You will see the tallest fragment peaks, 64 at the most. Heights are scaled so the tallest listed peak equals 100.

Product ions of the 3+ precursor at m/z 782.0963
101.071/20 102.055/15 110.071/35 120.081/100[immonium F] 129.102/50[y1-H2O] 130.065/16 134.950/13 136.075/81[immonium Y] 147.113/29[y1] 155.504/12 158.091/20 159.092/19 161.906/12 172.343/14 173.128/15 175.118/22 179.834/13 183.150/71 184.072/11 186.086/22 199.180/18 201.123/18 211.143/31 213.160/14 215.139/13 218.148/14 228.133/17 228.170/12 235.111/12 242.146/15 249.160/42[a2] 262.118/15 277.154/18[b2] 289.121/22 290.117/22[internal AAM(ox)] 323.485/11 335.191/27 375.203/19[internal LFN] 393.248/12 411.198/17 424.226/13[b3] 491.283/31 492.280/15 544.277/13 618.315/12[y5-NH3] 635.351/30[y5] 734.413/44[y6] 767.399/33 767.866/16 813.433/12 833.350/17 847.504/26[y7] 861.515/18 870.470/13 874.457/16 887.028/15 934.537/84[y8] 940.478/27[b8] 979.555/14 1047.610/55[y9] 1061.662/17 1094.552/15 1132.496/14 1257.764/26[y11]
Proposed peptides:
#1 YLFNFIAAM(ox)PLISLVNNFLK, very strong, 99%
Modifications: oxidation on M9
Elemental formula: C114H174N24O27S
Monoisotopic mass: 2343.2701 Da
Mass error: -1.3 ppm
Protein match: ATP-binding cassette sub-family D member 3 (Abcd3, P55096)

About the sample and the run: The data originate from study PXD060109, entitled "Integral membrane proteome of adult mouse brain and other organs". The analysed material came from Mus musculus. The sample: genotype: wild type; material: spleen; extract: integral membrane fraction (carbonate-extracted); time: adult. Enzymatic digestion was performed using trypsin.